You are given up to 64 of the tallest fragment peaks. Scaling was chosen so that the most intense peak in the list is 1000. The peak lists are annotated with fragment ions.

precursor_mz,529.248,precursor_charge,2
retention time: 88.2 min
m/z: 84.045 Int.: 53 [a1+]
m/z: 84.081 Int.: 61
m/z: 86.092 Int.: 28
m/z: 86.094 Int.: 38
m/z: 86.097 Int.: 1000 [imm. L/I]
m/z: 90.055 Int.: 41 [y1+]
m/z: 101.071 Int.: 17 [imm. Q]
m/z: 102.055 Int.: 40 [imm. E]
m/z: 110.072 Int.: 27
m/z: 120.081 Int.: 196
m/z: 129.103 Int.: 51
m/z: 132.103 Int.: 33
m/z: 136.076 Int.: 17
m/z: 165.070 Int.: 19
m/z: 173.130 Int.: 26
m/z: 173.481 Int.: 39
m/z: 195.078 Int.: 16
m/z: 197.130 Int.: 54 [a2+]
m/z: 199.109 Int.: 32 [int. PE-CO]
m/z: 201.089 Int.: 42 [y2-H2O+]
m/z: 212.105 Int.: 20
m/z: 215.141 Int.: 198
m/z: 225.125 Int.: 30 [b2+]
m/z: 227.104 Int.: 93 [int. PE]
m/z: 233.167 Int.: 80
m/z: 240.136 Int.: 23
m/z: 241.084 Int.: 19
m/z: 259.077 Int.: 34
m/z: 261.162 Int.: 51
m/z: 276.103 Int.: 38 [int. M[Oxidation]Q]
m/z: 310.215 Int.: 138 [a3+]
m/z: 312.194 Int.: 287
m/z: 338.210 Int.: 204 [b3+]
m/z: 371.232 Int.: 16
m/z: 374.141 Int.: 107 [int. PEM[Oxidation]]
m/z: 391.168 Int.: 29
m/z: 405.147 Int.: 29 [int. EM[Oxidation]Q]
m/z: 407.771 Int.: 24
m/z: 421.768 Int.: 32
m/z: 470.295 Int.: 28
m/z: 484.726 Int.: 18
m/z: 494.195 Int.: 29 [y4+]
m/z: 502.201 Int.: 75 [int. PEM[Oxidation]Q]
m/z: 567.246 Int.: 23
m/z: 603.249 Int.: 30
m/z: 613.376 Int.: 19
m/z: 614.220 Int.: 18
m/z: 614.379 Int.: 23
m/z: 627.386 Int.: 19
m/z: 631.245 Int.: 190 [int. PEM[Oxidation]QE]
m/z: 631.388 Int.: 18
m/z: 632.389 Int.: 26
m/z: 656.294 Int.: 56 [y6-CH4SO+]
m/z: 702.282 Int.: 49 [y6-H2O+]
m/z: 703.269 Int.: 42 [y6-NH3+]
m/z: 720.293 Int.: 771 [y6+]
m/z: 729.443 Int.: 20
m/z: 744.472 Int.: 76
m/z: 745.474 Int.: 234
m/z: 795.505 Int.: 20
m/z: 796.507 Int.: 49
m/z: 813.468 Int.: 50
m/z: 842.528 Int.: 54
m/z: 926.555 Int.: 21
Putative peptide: [Gln->pyro-Glu]-QLIPEM[Oxidation]QEA
Conf.: 0.98
Modified residues: cyclisation to pyroglutamate on the N-terminus and oxidation on M6
Formula: C45H72N10O17S
Explained intensity: 60%
Bonds covered: 4 of 8
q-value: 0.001
From protein: DNA replication licensing factor MCM4 (MCM4, P33991)
Position in protein: 294-302
Organism: Homo sapiens
Observed mass: 1056.481 Da
Order not shown by the fragments: Q1-L2, P4-E5, M6-E8
Probably mixed in: FLEKLLPPV, 2+, precursor 528.33. Ions: y2+ 215.141, b2+ 261.162, y3+ 312.194, b5+ 631.388, b6+ 744.472, y7+ 795.505

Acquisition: The sample derives from Homo sapiens. Sample details: run type: fraction series; strain: SK-N-MC expressing HLA-A*02:01; material: cells; health: Ewing sarcoma; treatment: interferon gamma; dose: 100 IU/mL; time: 24 h; extract: HLA class I peptides (bb7.2 immunoprecipitation); fraction: 9. No protease was added before measurement. The instrument in this experiment was Orbitrap Fusion; ions were fragmented by HCD.